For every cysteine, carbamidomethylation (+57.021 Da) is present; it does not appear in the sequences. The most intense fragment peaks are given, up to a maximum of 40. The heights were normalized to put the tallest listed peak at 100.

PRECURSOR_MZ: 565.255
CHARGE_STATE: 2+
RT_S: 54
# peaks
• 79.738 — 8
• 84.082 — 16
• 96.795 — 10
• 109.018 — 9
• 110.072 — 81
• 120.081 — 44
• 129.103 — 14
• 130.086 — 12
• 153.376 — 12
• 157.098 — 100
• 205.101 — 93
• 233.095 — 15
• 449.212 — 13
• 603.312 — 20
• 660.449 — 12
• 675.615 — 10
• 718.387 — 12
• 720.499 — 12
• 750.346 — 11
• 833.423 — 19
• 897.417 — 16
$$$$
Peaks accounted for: 205.10 = a2+ | 120.08 = Imm-F | 603.31 = y5+ | 833.42 = y7-CH4SO+ | 897.42 = y7+ | 84.08 = Imm-K-NH3 | 233.10 = b2+ | 129.10 = y1-H2O+ | 449.21 = y7++ | 130.09 = y1-NH3+ | 750.35 = y6+
Assignment: TMFM[Oxidation]QEAQK
Conf.: strong
Monoisotopic mass: 1128.4944 Da | Matched intensity: 50% | Bonds covered: 3 of 8 | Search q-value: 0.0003 | Residues whose order the peaks leave open: T1-M2, Q5-K9

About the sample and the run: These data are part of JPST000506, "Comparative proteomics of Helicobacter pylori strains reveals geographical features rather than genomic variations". The sample: organism: Helicobacter pylori. Digestion was done with trypsin.